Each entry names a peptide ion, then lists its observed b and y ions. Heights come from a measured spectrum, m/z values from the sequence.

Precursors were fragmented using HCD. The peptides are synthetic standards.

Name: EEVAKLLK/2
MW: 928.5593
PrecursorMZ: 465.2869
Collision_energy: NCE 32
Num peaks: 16
147.113 66 y1
259.092 47 b2
260.197 37 y2
286.710 5 y5(2+)
336.244 23 y6(2+)
358.161 6 b3
373.281 43 y3
400.766 5 y7(2+)
429.198 3 b4
501.376 38 y4
557.293 2 b5
572.413 100 y5
670.377 10 b6
671.481 75 y6
783.461 6 b7
800.524 11 y7

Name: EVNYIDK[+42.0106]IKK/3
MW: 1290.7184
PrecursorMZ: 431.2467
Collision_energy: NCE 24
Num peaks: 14
147.113 11 y1
229.118 6 b2
275.208 4 y2
279.702 5 y4(2+)
337.216 40 y5(2+)
388.292 4 y3
393.758 63 y6(2+)
475.289 68 y7(2+)
532.311 100 y8(2+)
558.397 7 y4
581.845 5 y9(2+)
673.424 32 y5
786.508 27 y6
949.572 1 y7

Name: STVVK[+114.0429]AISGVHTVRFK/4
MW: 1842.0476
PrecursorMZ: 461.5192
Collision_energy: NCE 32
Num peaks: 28
147.113 13 y1
189.087 31 b2
288.155 12 b3
294.181 3 y2
325.703 3 y5(2+)
387.224 4 b4
394.232 35 y6(2+)
443.767 4 y7(2+)
450.282 6 y3
472.277 11 y8(2+)
486.284 8 y12(3+)
515.793 100 y9(2+)
517.298 4 b14(3+)
519.307 18 y13(3+)
549.351 14 y4
552.330 8 y14(3+)
572.335 40 y10(2+)
607.854 75 y11(2+)
650.398 43 y5
700.399 18 b6
728.923 32 y12(2+)
778.457 10 y13(2+)
787.457 34 y6
886.526 3 y7
943.547 7 y8
1030.579 15 y9
1143.663 6 y10
1214.700 3 y11

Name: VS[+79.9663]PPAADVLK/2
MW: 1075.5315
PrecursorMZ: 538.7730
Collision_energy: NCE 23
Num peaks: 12
147.113 6 y1
260.197 2 y2
267.074 37 b2
359.265 5 y3
405.740 100 y8(2+)
474.292 2 y4
489.239 5 y9(2+)
545.329 3 y5
616.366 4 y6
713.419 52 y7
810.472 53 y8
977.470 3 y9